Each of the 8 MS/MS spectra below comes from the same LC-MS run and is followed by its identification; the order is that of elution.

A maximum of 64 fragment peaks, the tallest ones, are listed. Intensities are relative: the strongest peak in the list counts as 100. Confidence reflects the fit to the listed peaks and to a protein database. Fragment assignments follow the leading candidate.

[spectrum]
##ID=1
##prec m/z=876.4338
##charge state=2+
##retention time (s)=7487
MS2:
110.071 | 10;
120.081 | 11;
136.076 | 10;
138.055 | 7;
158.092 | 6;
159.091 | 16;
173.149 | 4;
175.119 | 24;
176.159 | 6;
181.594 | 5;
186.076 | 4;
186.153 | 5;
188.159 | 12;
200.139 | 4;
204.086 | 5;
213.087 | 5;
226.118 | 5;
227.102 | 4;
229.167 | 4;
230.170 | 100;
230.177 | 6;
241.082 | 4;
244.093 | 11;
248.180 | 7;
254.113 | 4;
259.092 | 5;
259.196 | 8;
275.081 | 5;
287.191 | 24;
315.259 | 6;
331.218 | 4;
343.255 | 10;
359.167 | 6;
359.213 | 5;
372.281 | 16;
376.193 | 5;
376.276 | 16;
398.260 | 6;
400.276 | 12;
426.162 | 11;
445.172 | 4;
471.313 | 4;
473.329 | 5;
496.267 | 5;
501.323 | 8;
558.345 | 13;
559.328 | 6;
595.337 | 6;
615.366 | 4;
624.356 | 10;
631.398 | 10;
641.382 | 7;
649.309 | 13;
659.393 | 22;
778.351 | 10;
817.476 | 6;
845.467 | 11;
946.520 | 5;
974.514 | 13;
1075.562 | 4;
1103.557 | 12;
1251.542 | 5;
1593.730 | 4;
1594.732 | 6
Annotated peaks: 175.12 is y1, 376.19 is y3, 649.31 is y5, 778.35 is y6, 1251.54 is y10, 287.19 is b1, 400.28 is b2, 501.32 is b3, 558.35 is b4, 659.39 is b5, 845.47 is b6, 974.51 is b7, 1103.56 is b8, 158.09 is y1-17, 359.17 is y3-17, 641.38 is b5-18, 259.20 is a1, 372.28 is a2, 473.33 is a3, 631.40 is a5, 817.48 is a6, 946.52 is a7, 1075.56 is a8, 445.17 is WEE internal, 159.09 is immonium W, 230.17 is whole tag
Leading candidate: (tmt)-GLTGTWEELC(cam)NSR, probability 99%
Modifications: a TMT 6/10/11-plex tag on the N-terminus and carbamidomethylation on C10

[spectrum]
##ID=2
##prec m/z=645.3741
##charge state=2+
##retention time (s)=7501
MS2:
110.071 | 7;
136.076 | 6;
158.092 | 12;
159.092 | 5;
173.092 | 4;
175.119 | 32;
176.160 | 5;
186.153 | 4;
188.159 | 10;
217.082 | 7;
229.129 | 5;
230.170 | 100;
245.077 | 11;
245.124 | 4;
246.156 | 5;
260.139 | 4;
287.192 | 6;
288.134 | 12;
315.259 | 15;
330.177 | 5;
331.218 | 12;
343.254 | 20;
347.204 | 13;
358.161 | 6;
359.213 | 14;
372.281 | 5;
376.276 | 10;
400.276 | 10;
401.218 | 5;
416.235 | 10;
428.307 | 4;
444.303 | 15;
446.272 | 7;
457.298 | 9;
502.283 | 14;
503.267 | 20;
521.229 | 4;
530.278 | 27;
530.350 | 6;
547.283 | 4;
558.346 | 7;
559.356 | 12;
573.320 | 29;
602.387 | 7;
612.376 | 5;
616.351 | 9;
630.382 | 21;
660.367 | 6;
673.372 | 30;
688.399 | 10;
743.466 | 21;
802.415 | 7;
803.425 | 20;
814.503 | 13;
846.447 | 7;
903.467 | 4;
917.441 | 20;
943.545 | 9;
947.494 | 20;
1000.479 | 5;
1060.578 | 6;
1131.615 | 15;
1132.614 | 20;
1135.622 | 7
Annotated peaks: 175.12 is y1, 246.16 is y2, 347.20 is y3, 547.28 is y5, 660.37 is y6, 846.45 is y7, 947.49 is y8, 343.25 is b1, 444.30 is b2, 630.38 is b3, 743.47 is b4, 814.50 is b5, 943.55 is b6, 158.09 is y1-17, 229.13 is y2-17, 330.18 is y3-17, 612.38 is b3-18, 315.26 is a1, 602.39 is a3, 401.22 is TWL internal, 159.09 is immonium W, 230.17 is whole tag
Leading candidate: (tmt)-ITWLAETAR, probability 99%
Modifications: a TMT 6/10/11-plex tag on the N-terminus

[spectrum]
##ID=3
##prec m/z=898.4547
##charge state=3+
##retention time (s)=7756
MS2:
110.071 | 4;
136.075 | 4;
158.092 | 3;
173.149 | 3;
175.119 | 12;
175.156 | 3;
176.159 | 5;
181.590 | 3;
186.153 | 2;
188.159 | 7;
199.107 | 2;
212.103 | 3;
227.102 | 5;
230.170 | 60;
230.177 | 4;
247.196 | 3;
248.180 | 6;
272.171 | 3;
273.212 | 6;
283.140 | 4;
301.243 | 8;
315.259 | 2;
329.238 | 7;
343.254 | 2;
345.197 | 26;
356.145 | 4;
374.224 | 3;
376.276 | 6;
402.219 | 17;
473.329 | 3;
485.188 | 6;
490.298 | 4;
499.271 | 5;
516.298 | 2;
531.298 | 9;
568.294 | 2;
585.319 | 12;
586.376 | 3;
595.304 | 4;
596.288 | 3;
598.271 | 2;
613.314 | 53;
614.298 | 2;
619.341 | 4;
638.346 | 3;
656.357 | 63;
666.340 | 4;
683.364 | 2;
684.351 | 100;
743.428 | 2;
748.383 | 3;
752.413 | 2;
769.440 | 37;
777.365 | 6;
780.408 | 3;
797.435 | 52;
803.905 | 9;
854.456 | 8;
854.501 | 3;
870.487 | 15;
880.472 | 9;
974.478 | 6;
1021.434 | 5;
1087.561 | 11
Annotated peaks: 175.12 is y1, 490.30 is y4, 619.34 is y5, 748.38 is y6, 974.48 is y8, 1087.56 is y9, 329.24 is b1, 531.30 is b3, 777.37 is b5, 1021.43 is b7, 803.91 is b10^2+, 158.09 is y1-17, 301.24 is a1, 230.17 is whole tag
Leading candidate: (tmt)-VSDMDEDK(tmt)LDLPEEEITTR, probability 90%
Modifications: a TMT 6/10/11-plex tag on the N-terminus and a TMT 6/10/11-plex tag on K8

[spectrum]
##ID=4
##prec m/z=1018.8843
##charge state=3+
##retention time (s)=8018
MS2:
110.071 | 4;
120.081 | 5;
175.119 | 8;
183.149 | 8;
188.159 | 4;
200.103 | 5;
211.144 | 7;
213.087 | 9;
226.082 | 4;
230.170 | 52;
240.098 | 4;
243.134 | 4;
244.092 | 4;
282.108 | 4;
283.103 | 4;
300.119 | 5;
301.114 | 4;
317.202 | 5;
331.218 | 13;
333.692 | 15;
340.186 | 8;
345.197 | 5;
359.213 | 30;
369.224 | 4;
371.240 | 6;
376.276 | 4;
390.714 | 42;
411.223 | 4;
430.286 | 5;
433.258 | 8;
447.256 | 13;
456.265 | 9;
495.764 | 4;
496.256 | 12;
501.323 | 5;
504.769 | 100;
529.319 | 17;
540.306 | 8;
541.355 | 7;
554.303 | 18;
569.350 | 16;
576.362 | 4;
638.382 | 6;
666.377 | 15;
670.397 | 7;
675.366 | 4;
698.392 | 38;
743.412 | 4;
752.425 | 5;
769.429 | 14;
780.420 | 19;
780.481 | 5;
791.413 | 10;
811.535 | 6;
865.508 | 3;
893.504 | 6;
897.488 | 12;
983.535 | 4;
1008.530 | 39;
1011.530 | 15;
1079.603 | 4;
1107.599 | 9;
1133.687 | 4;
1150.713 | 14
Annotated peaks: 175.12 is y1, 371.24 is y3, 359.21 is b1, 456.27 is b2, 569.35 is b3, 698.39 is b4, 769.43 is b5, 897.49 is b6, 1011.53 is b7, 811.54 is y5-64, 1150.71 is y8-64, 331.22 is a1, 541.36 is a3, 670.40 is a4, 983.54 is a7, 282.11 is PDS-18 internal, 300.12 is PDS internal, 340.19 is PLE internal, 411.22 is PLEA internal, 120.08 is immonium F, 230.17 is whole tag
Leading candidate: (tmt)-EPLEAQNIPDSFGNVPLEM(ox)K(tmt)PVR, probability 90%
Modifications: a TMT 6/10/11-plex tag on the N-terminus, oxidation on M19 and a TMT 6/10/11-plex tag on K20

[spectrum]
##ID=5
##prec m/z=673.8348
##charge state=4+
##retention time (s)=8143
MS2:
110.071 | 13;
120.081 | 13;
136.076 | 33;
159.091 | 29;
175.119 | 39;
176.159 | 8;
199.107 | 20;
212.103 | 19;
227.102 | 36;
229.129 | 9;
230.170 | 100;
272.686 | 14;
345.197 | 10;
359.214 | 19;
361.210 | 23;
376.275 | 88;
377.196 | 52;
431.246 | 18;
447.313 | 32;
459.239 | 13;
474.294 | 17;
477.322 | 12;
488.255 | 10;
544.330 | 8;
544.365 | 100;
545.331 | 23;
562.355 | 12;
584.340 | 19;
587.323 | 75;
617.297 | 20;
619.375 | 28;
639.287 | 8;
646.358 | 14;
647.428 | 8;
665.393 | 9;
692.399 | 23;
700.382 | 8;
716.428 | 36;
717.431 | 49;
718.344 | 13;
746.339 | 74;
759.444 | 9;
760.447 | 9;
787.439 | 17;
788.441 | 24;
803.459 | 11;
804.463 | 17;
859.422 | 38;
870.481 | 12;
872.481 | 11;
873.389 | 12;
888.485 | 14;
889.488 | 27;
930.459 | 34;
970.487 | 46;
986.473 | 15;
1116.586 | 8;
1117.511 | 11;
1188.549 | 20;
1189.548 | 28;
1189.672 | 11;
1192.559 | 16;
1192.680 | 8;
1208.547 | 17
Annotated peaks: 376.28 is y1, 447.31 is y2, 544.37 is y3, 272.69 is y3^2+, 359.21 is b1, 488.26 is b2, 617.30 is b3, 746.34 is b4, 859.42 is b5, 930.46 is b6, 1208.55 is b8, 718.34 is a4, 136.08 is immonium Y, 159.09 is immonium W, 230.17 is whole tag
Leading candidate: (tmt)-EEEELAYDWSDNNPNIPAK(tmt), probability 99%
Modifications: a TMT 6/10/11-plex tag on the N-terminus and a TMT 6/10/11-plex tag on K19
Another precursor seems to contribute: (tmt)-ELDSITPEVSPGWK(tmt) (3+), giving 562.36 is y2, 587.32 is b3, 619.38 is y3, 716.43 is y4, 787.44 is b5, 803.46 is y5, 888.49 is b6

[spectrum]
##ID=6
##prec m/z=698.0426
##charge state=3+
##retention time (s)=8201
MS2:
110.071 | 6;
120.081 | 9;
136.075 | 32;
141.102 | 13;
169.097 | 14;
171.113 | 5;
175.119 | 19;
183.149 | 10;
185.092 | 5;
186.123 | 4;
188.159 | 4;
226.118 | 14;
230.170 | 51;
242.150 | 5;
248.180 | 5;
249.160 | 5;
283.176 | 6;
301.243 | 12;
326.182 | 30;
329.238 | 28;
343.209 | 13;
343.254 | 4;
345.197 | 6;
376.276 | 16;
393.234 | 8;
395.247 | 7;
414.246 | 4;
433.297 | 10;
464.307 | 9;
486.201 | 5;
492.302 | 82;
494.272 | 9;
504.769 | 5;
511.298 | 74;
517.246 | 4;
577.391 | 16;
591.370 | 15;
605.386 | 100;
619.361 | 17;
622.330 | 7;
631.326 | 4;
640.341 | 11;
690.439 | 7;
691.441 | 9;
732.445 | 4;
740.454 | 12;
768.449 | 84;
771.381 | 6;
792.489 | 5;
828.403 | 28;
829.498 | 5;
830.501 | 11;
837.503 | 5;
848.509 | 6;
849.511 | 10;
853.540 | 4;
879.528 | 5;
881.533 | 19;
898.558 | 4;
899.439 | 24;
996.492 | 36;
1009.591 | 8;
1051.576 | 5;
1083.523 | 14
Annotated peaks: 175.12 is y1, 343.21 is y3, 414.25 is y4, 511.30 is y5, 640.34 is y6, 771.38 is y7, 828.40 is y8, 899.44 is y9, 996.49 is y10, 1083.52 is y11, 329.24 is b1, 492.30 is b2, 605.39 is b3, 768.45 is b4, 881.53 is b5, 1009.59 is b6, 326.18 is y3-17, 494.27 is y5-17, 622.33 is y6-18, 301.24 is a1, 464.31 is a2, 577.39 is a3, 740.45 is a4, 853.54 is a5, 141.10 is PA-28 internal, 169.10 is PA internal, 185.09 is SP internal, 226.12 is PAG internal, 242.15 is LQ internal, 486.20 is PAGME internal, 136.08 is immonium Y, 230.17 is whole tag
Leading candidate: (tmt)-VYIYLQSPAGMEPAPAR, probability 99%
Modifications: a TMT 6/10/11-plex tag on the N-terminus
Another precursor seems to contribute: (tmt)-YVVVTGITPTPLGEGK(tmt) (3+), giving 376.28 is y1, 433.30 is y2, 591.37 is b3, 619.36 is y4, 690.44 is b4, 732.45 is y5, 829.50 is y6, 848.51 is b6

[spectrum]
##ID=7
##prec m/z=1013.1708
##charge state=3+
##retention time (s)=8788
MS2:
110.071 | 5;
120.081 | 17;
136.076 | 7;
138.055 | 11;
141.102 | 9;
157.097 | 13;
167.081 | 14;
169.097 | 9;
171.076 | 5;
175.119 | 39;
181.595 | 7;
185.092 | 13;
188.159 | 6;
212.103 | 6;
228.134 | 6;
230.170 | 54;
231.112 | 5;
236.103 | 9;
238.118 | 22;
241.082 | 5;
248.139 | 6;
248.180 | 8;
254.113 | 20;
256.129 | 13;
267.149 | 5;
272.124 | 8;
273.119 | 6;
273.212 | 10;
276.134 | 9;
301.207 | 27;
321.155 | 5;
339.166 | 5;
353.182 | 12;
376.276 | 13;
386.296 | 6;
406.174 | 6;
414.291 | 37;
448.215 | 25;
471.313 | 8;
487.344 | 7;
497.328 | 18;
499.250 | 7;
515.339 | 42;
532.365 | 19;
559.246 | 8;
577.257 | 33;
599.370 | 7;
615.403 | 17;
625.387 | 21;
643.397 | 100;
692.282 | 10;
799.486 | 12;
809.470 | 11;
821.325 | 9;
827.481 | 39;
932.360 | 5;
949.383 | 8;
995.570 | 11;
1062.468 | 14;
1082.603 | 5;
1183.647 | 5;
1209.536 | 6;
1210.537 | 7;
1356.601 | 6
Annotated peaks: 175.12 is y1, 448.22 is y4, 577.26 is y5, 692.28 is y6, 821.33 is y7, 949.38 is y8, 1062.47 is y9, 1209.54 is y10, 1356.60 is y11, 301.21 is b1, 414.29 is b2, 515.34 is b3, 643.40 is b4, 827.48 is b6, 995.57 is b8, 1082.60 is b9, 1183.65 is b10, 273.12 is y2-17, 559.25 is y5-18, 932.36 is y8-17, 497.33 is b3-18, 625.39 is b4-18, 809.47 is b6-18, 273.21 is a1, 386.30 is a2, 487.34 is a3, 615.40 is a4, 799.49 is a6, 141.10 is PA-28 internal, 157.10 is PS-28 internal, 167.08 is PS-18 internal, 169.10 is PA internal, 185.09 is PS internal, 228.13 is VQ internal, 238.12 is SPA-18 internal, 248.14 is QF-28 internal, 254.11 is PSS-18 internal, 256.13 is SPA internal, 272.12 is PSS internal, 276.13 is QF internal, 353.18 is PSPA internal, 499.25 is PSSVQ internal, 120.08 is immonium F, 230.17 is whole tag, 1210.54 is y10 isotope
Leading candidate: (tmt)-ALTQPSPASTPSSVQFFLQEDEGTDR, probability 99%
Modifications: a TMT 6/10/11-plex tag on the N-terminus

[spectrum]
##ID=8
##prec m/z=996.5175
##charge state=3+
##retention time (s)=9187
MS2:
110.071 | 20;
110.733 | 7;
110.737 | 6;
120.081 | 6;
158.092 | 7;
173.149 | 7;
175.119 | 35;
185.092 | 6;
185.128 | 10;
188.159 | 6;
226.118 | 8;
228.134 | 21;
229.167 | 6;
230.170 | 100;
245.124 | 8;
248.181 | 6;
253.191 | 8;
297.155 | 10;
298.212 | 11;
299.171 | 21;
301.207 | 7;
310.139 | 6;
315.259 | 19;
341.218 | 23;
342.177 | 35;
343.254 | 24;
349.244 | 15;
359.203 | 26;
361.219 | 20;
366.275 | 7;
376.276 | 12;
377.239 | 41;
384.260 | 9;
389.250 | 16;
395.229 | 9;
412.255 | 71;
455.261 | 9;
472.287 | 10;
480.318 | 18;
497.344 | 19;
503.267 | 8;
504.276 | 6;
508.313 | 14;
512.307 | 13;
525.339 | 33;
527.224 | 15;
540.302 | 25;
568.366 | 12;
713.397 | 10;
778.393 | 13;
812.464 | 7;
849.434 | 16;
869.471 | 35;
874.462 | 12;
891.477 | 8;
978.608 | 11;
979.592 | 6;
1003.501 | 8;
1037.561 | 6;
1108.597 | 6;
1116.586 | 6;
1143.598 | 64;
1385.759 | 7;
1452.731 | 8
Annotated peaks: 175.12 is y1, 361.22 is y3, 874.46 is y8, 1003.50 is y9, 1116.59 is y10, 1385.76 is y13, 343.25 is b1, 568.37 is b4, 869.47 is b6, 1037.56 is b8, 1108.60 is b9, 158.09 is y1-17, 245.12 is y2-17, 315.26 is a1, 226.12 is PGA internal, 527.22 is PGAWD internal, 110.07 is immonium H, 230.17 is whole tag
Leading candidate: (tmt)-LPGAWDPAAHQGGDGVLLEGELVDVSR, probability 90%
Modifications: a TMT 6/10/11-plex tag on the N-terminus

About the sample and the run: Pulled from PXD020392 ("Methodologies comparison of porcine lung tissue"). Sample organism: Sus scrofa domesticus. Recorded for this sample: material: lung tissue; tmt mix: control and hydrogen sulfide inhalation lung samples; fraction: fraction 4. Proteolysis: trypsin. Instrument = Orbitrap Fusion Lumos; fragmentation = HCD.